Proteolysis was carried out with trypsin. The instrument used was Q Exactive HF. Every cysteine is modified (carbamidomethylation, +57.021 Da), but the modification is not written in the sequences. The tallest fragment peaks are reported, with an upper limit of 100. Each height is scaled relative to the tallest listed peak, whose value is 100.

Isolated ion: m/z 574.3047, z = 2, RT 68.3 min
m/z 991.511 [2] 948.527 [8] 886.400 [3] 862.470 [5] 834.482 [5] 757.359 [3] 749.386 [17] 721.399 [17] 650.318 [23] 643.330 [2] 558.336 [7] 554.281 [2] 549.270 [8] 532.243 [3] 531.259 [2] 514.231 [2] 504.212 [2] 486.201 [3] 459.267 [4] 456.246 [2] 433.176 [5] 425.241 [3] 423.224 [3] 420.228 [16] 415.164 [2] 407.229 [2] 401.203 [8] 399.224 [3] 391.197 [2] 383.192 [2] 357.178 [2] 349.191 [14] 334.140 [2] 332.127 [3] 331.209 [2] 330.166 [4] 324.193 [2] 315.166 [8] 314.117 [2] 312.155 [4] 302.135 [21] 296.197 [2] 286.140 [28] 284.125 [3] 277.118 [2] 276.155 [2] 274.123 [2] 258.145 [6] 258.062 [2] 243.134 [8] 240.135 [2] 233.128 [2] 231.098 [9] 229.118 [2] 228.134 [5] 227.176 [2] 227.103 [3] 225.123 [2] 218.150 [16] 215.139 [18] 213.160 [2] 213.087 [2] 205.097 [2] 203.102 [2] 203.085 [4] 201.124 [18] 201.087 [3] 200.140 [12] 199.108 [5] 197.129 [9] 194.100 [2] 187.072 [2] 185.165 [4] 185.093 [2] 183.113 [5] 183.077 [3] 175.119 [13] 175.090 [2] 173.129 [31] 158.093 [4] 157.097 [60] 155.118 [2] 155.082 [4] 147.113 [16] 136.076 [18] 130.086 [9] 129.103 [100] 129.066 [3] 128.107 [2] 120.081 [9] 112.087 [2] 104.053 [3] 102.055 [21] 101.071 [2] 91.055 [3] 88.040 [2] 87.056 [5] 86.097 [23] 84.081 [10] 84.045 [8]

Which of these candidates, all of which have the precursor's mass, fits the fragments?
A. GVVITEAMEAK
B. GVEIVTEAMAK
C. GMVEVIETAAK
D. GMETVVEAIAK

Choose B, GVEIVTEAMAK. b and y ions that find a matching peak: 5 for A, 12 for B, 2 for C and 2 for D.

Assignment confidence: 0.99
Peak labels: 129.103 a2 | 157.097 b2 | 286.140 b3 | 86.097 imm(L/I) | 650.318 y6 | 302.135 int TEA | 102.055 imm(E) | 201.124 y2-NH3 | 215.139 int EI-CO | 749.386 y7 | 218.150 y2 | 420.228 y4 | 147.113 y1 | 349.191 y3 | 200.140 y2-H2O | 84.081 imm(K-NH3) | 231.098 int TE | 130.086 y1-NH3 | 84.045 imm(E-H2O) | 401.203 int VTEA | 549.270 y5 | 243.134 int EI | 258.145 a3 | 433.176 int TEAM | 862.470 y8 | 185.165 int IV-CO | 312.155 int VTE-H2O | 203.085 int AM | 330.166 int VTE | 284.125 int TEA-H2O | 201.087 int EA | 332.127 int EAM | 104.053 imm(M) | 399.224 b4 | 423.224 y8-NH3 2+ | 183.077 int EA-H2O | 532.243 y5-NH3 | 213.160 int IV | 314.117 int EAM-H2O | 213.087 int TE-H2O | 991.511 y9 | 229.118 int VE | 531.259 y5-H2O | 225.123 int EI-H2O | 274.123 int AMA | 203.102 int TE-CO | 175.090 int AM-CO